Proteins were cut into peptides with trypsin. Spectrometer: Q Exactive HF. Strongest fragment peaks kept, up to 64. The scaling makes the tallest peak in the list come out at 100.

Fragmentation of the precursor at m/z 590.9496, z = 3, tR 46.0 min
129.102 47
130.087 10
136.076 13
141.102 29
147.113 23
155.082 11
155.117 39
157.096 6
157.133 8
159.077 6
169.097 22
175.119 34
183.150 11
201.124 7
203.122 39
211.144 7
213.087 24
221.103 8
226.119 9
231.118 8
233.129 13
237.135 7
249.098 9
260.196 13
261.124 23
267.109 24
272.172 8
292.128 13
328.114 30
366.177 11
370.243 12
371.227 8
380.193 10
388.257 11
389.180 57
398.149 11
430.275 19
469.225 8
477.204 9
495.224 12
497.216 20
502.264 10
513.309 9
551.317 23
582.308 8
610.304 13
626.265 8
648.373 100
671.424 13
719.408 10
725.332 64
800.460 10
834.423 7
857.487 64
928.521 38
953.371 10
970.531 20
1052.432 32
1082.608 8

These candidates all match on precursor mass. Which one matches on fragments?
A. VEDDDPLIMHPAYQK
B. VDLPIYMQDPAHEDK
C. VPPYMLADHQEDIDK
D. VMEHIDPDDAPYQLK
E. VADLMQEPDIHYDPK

D. Per candidate, the matched b and y ions number 1 for A, 1 for B, 1 for C, 12 for D and 1 for E.

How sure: 99%
Peak labels: 147.113 (y(1) +K) | 260.196 (y(2) +L) | 388.257 (y(3) +Q) | 551.317 (y(4) +Y) | 648.373 (y(5) +P) | 719.408 (y(6) +A) | 834.423 (y(7) +D) | 231.118 (b(2) +VM) | 497.216 (b(4) +EH) | 610.304 (b(5) +I) | 725.332 (b(6) +D) | 1052.432 (b(9) +PDD) | 129.102 (y(1)-H2O) | 130.087 (y(1)-NH3) | 370.243 (y(3)-H2O) | 371.227 (y(3)-NH3) | 203.122 (a(2)) | 469.225 (a(4)) | 582.308 (a(5)) | 328.114 (int(DPD)) | 366.177 (int(HID)) | 380.193 (int(EHI)) | 389.180 (int(PYQ)) | 398.149 (int(MEH)) | 495.224 (int(EHID)) | 502.264 (int(PYQL)) | 136.076 (imm(Y))